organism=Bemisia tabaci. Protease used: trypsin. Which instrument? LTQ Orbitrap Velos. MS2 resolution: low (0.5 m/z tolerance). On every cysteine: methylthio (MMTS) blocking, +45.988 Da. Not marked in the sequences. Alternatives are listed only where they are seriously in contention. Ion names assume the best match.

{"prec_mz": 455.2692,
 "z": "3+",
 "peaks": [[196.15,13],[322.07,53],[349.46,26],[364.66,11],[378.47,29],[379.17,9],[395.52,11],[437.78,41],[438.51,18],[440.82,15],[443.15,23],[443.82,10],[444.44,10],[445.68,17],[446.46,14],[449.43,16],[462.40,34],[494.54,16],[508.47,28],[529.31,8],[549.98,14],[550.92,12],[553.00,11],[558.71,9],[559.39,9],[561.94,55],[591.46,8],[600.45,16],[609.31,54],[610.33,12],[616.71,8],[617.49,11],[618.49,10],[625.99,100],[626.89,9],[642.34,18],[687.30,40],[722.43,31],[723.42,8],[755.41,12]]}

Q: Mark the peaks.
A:
322.07	b5 2+
378.47	b6 2+
449.43	p-H2O 3+
462.40	y4
508.47	b8 2+
549.98	b9-H2O 2+
561.94	y9 2+
600.45	b10-H2O 2+
609.31	y5 or b10 2+
616.71	y10-H2O 2+
625.99	y10 2+
642.34	b5
722.43	y6
723.42	y6 13C
755.41	b6

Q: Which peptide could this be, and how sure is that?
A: IKREDLFITTK [secure, 99%]